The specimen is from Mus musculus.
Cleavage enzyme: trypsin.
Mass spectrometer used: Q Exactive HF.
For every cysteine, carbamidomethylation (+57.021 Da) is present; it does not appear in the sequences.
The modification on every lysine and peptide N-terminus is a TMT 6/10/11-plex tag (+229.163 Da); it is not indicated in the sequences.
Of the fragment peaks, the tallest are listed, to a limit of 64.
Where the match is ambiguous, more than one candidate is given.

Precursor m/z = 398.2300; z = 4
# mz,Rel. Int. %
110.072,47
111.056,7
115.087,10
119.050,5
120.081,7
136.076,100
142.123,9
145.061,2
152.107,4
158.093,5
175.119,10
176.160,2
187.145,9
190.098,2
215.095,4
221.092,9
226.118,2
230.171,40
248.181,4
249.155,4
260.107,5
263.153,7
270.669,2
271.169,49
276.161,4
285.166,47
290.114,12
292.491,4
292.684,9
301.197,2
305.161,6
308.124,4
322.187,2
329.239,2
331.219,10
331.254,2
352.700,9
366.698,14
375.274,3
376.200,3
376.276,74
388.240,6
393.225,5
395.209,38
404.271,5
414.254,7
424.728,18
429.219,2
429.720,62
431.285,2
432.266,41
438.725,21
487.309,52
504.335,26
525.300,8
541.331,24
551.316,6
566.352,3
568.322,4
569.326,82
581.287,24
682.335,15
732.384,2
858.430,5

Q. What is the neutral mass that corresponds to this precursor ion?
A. 1588.891 Da [(m/z − 1.00728) × 4].

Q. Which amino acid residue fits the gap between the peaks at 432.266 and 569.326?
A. It works out to 137.060, which fits histidine (H) (residue mass 137.059).

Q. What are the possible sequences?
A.
- TTHYGSLPQK, 0.90

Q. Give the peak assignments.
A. {"136.076": "Imm-Y", "569.326": "b3+", "376.276": "y1+", "429.720": "b6-H2O++", "487.309": "y2-NH3+", "110.072": "Imm-H", "285.166": "b3++", "432.266": "b2+", "230.171": "tag ion", "395.209": "b5++", "504.335": "y2+", "541.331": "a3+", "438.725": "b6++", "366.698": "b4++", "290.114": "internal-YGS-H2O", "331.219": "b1+", "221.092": "internal-YG", "292.684": "y3-NH3++", "414.254": "b2-H2O+", "551.316": "b3-H2O+", "858.430": "b6-H2O+", "404.271": "a2+", "276.161": "b3-H2O++", "308.124": "internal-YGS", "145.061": "internal-GS", "226.118": "internal-PQ", "732.384": "b4+", "301.197": "y3++"}